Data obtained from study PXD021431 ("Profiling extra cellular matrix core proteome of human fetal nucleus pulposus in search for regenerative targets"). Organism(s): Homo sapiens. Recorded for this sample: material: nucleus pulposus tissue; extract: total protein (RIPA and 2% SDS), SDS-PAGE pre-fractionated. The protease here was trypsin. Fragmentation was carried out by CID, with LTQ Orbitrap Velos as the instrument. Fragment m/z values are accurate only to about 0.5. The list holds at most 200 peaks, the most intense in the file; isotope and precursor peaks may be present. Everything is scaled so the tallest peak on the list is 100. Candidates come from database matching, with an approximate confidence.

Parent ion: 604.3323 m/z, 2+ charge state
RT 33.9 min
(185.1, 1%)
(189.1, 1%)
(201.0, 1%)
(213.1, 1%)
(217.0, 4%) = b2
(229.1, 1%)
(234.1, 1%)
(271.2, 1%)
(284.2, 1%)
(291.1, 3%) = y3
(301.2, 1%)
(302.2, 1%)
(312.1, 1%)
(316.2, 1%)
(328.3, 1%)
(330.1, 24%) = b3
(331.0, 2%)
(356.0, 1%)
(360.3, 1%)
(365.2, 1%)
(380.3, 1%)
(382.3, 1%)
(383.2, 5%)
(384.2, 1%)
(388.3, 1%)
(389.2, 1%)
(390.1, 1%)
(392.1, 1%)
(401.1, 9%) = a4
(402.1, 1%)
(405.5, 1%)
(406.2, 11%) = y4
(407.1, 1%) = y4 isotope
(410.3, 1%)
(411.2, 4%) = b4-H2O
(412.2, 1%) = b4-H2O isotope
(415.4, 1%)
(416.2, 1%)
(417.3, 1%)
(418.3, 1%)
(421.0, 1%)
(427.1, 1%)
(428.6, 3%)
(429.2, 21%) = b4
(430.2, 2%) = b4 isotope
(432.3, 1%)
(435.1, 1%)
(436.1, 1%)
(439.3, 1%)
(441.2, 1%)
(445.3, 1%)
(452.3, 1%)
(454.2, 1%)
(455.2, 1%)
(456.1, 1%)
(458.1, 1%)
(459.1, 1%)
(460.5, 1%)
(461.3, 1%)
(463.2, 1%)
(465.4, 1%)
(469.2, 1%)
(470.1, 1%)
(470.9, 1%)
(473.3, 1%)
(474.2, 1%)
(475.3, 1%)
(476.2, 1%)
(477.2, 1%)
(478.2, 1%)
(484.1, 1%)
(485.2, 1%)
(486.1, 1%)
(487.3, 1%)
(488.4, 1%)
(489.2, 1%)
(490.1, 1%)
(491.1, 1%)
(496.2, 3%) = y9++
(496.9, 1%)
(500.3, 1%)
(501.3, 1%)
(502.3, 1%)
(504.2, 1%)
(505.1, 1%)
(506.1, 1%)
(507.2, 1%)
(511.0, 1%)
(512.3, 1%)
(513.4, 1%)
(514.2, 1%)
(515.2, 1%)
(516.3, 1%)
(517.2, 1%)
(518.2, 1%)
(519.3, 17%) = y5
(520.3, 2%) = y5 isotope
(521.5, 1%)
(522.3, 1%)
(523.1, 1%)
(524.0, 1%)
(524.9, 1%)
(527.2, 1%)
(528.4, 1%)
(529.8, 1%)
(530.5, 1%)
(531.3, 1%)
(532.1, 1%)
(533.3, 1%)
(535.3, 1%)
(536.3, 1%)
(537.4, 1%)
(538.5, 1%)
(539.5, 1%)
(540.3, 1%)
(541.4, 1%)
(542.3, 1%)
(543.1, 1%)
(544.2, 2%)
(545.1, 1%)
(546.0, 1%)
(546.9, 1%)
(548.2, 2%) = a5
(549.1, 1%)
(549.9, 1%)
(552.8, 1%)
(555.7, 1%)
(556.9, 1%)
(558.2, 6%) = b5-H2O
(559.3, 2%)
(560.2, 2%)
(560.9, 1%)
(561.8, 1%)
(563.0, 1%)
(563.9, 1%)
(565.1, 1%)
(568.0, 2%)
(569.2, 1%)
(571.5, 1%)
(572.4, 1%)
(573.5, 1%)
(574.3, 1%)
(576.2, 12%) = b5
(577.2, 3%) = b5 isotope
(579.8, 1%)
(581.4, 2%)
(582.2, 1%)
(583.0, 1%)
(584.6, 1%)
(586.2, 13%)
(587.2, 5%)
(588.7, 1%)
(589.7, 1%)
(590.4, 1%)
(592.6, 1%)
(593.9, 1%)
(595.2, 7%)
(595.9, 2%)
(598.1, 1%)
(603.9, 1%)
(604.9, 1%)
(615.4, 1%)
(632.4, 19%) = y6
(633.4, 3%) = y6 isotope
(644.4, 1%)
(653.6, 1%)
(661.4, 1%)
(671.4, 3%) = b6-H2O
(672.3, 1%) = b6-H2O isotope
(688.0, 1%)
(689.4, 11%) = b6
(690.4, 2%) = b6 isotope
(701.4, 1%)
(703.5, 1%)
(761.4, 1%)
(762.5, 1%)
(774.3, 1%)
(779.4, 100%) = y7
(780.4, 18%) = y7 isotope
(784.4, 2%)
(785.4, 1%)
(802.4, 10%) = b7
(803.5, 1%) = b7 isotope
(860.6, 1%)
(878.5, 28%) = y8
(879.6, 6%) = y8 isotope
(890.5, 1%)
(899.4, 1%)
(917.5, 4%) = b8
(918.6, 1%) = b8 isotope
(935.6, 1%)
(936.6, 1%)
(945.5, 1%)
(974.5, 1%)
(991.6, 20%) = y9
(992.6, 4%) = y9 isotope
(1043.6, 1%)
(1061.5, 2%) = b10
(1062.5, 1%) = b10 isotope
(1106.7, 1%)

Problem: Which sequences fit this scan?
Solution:
1. TDLVFLIDGSK, 0.99

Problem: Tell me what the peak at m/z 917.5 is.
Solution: The signal at m/z 917.5 corresponds to b8, namely the first 8 residues (TDLVFLID), charge 1+.

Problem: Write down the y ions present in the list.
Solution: y3, y4, y5, y6, y7, y8 and y9.